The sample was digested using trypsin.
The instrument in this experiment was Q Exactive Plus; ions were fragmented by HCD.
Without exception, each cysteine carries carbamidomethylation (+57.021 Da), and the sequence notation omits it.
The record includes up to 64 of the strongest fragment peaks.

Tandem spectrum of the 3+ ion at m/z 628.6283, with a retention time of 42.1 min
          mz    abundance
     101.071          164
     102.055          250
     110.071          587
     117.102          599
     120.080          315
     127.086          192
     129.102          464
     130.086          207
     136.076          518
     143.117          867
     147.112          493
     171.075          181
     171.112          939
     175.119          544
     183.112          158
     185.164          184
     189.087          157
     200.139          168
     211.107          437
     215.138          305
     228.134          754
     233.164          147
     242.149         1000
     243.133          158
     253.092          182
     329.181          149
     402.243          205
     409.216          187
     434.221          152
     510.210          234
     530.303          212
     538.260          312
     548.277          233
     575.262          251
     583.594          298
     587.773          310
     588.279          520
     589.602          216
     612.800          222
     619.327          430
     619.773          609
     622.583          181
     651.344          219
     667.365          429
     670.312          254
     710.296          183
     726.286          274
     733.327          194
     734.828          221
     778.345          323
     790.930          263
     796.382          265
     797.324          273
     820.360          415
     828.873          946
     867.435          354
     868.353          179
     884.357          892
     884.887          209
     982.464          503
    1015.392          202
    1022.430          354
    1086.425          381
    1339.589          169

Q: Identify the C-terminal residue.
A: R, that is, arginine.

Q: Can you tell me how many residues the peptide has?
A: Length: 16 residues.

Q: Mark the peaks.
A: {"175.12": "y1 +R", "402.24": "y3 +NL", "530.30": "y4 +Q", "667.37": "y5 +H", "867.44": "y7 +AE", "434.22": "y7(2+)", "982.46": "y8 +D", "548.28": "y9(2+) +L", "612.80": "y10(2+) +E", "670.31": "y11(2+) +D", "734.83": "y12(2+) +E", "778.35": "y13(2+) +S", "828.87": "y14(2+) +T", "228.13": "b2 +VQ", "329.18": "b3 +T", "820.36": "y14-17(2+)", "211.11": "b2-17", "200.14": "a2", "101.07": "imm(Q)", "102.06": "imm(E)", "110.07": "imm(H)"}

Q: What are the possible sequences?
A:
#1 VQTSEDELDAEHQNLR (99%)
Apparently also in the isolation window: AVAMSATDGM(+15.99)MR, 2+, precursor 628.78. Ions: b2 171.11, b3 242.15, y4 510.21, y6 726.29, y7 797.32, y8 884.36, y9 1015.39, y10 1086.43